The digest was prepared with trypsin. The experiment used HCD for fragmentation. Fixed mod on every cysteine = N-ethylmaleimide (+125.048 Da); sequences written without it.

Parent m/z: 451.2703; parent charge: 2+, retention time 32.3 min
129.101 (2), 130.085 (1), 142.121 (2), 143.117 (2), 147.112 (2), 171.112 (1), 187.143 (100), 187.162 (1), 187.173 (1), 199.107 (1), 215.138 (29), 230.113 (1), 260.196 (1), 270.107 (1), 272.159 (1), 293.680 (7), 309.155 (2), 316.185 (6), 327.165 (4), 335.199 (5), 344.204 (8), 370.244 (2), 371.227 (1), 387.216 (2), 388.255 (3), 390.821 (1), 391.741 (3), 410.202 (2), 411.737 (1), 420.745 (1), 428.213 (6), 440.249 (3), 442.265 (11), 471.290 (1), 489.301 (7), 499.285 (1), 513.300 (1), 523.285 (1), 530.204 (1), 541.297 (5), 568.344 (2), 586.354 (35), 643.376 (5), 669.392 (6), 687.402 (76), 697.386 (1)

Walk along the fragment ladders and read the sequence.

Charge 2+ and m/z 451.2703 put the neutral mass of the precursor at 900.526 Da.

From a start of water plus a proton (19.018), the y ions read from the C-terminal end:
y1 147.112: +128.094 = K
y2 260.196: +113.084 = L/I
y3 388.255: +128.059 = Q
y4 489.301: +101.046 = T
y5 586.354: +97.053 = P
y6 687.402: +101.048 = T
Taking the last y ion from MH+ leaves 214.13 = a gap consistent with L/I + T

From a start of one proton (1.007), the b ions read from the N-terminal end:
b2 215.138: +214.131 = a gap consistent with L/I + T
b3 316.185: +101.047 = T

From these steps alone: <214.131>TPTQLK. Any L could be I.

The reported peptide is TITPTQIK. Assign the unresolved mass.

The gap of 214.131 is TI, calculated 214.132.
The whole peptide comes to 900.528 Da, against 900.526 measured.

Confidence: very strong, 99%
Assignments: 129.101 [y1-H2O], 130.085 [y1-NH3], 147.112 [y1], 171.112 [internal-TP-CO], 187.143 [a2], 199.107 [internal-TP], 215.138 [b2], 230.113 [internal-TQ], 260.196 [y2], 293.680 [y5 2+], 309.155 [internal-PTQ-H2O], 316.185 [b3], 327.165 [internal-PTQ], 335.199 [y6-H2O 2+], 344.204 [y6 2+], 370.244 [y3-H2O], 371.227 [y3-NH3], 388.255 [y3], 391.741 [y7-H2O 2+], 428.213 [internal-TPTQ], 440.249 [internal-PTQI], 442.265 [prec-H2O 2+], 471.290 [y4-H2O], 489.301 [y4], 568.344 [y5-H2O], 586.354 [y5], 669.392 [y6-H2O], 687.402 [y6]